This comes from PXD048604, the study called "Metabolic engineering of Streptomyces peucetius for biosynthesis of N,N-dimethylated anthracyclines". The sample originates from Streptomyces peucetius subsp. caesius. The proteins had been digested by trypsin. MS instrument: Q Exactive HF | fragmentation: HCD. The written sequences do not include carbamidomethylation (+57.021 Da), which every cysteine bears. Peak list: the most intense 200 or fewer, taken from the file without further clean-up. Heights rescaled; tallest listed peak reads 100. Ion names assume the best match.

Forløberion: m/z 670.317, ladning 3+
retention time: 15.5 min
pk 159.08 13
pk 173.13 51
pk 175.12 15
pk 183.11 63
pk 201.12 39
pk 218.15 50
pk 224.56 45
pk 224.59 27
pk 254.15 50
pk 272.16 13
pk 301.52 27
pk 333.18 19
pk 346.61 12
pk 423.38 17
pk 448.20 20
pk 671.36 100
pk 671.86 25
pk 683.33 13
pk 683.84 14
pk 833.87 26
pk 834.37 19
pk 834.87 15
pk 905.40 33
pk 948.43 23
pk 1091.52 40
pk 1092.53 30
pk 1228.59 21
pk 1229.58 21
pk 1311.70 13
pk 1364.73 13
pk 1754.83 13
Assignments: 218.15 = y2, 333.18 = y3, 448.20 = y4, 1228.59 = y13, 683.33 = y14 2+, 833.87 = y17 2+, 948.43 = y20 2+, 201.12 = b2, 272.16 = b3, 183.11 = b2-H2O, 254.15 = b3-H2O, 173.13 = a2, 159.08 = int SA, 683.84 = y14 2+ iso1, 834.37 = y17 2+ iso1, 834.87 = y17 2+ iso2
Candidate sequences: {"LSAAADDHHGASATGAKDDAK": "99%"}
Formula: C81H129N27O33 | Theoretical neutral mass: 2007.9246 Da | Share of listed intensity explained: 51% | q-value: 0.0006 | Neutral mass: 2007.929 Da